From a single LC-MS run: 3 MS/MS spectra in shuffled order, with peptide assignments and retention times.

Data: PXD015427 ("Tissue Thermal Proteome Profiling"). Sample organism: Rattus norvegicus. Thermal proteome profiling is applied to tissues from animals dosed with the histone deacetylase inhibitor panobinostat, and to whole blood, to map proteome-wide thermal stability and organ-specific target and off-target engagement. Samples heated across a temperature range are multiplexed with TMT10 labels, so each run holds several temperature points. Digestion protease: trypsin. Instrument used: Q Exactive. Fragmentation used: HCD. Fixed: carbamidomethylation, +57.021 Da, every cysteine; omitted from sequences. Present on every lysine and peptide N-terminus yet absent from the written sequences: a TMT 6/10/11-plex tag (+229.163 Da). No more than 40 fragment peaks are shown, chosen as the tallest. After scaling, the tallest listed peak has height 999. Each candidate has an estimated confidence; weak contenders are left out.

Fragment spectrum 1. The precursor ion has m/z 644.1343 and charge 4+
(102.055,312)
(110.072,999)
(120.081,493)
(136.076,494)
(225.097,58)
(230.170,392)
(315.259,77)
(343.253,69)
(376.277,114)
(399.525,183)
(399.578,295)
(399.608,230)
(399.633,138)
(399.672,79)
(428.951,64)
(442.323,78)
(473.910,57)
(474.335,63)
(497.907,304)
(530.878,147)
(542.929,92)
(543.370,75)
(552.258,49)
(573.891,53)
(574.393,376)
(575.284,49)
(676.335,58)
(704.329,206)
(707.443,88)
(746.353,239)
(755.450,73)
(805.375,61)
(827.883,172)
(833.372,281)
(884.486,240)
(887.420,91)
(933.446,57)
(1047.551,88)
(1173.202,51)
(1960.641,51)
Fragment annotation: y1 +K 376.277; y4 2+ +TLK 474.335; y5 2+ +L 530.878; y6 2+ +S 574.393; y7 3+ +H 428.951; y8 2+ +E 707.443; b1 +L 343.253; b2 +V 442.323; b3 +T 543.370; b5 +PD 755.450; b6 +E 884.486; b7 +Y 1047.551; a1 315.259; internal-HS 225.097; immonium E 102.055; immonium H 110.072; immonium Y 136.076; whole tag 230.170
ID: LVTPDEYLEHSLTLKK
How sure: 0.99
Eluted at 56.8 min

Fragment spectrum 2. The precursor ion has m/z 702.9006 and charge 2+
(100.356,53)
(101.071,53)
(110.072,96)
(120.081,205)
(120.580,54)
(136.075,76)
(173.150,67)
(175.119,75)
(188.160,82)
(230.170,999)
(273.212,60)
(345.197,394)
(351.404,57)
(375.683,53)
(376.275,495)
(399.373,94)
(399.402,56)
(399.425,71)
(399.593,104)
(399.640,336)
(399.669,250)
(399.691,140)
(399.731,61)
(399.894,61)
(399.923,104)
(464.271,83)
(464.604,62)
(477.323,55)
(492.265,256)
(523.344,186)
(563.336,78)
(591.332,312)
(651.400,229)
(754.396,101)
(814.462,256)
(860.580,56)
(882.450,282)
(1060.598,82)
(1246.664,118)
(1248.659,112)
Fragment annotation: y1 +K 376.275; y2 +F 523.344; y3 +Q 651.400; y4 +Y 814.462; y6 +FV 1060.598; b1 +D 345.197; b2 +F 492.265; b3 +V 591.332; b4 +Y 754.396; b5 +Q 882.450; a2 464.271; a3 563.336; immonium Q 101.071; immonium F 120.081; immonium Y 136.075; whole tag 230.170
ID: DFVYQFK
How sure: 0.99
Eluted at 52.1 min

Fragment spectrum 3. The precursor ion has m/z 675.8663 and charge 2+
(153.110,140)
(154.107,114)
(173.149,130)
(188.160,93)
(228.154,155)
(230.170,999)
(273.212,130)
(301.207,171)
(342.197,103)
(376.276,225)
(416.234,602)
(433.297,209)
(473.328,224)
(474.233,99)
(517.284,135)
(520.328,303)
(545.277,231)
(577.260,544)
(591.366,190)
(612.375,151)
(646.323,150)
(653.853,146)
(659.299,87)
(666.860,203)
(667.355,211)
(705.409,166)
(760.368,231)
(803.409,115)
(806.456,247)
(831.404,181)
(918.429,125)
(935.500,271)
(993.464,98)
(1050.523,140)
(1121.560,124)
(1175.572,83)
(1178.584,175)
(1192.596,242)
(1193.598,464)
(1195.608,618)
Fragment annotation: y1 +K 376.276; y2 +G 433.297; y3 +S 520.328; y4 +A 591.366; y5 +N 705.409; y6 +T 806.456; y7 +E 935.500; y8 +D 1050.523; b1 +A 301.207; b2 +D 416.234; b3 +E 545.277; b4 +T 646.323; b5 +N 760.368; b6 +A 831.404; b7 +S 918.429; a1 273.212; a3 517.284; a6 803.409; prec-H2O 2+ 666.860; prec-NH3 2+ 667.355; whole tag 230.170
ID: ADETNASGK
How sure: 0.99
Eluted at 18.5 min